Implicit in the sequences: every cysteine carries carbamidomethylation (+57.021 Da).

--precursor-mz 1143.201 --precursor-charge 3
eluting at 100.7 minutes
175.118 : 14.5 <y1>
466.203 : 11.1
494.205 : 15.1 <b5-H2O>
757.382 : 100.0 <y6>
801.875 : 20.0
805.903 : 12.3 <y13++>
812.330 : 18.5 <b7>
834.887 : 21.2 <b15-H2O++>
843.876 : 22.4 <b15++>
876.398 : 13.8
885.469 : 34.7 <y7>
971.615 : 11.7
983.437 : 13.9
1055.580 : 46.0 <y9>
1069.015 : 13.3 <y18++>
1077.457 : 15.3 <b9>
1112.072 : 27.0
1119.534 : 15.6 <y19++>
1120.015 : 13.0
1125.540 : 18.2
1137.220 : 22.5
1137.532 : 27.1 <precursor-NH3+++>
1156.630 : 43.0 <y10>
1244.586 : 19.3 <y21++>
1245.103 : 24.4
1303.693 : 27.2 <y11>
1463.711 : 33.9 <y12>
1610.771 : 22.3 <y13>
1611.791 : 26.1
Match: EGSTHNWQHITD[-18.0106]QIGMFCFTGLKPEQVER, 75% / EGSTHNWQHIT[-18.0106]DQIGMFCFTGLKPEQVER, 10% / other, 15%
Protein: Aspartate aminotransferase, mitochondrial (GOT2, P00505)
Position in protein: 365-393
Species: Homo sapiens

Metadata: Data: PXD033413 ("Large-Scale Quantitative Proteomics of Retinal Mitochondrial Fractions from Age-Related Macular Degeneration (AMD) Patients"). The sample is from Homo sapiens. Recorded for this sample: material: retinal pigment epithelium, organelle-enriched fraction; clinical group: no AMD (Minnesota Grading System stage 1). Digestion: trypsin. The mass spectrometer was Orbitrap Fusion Lumos.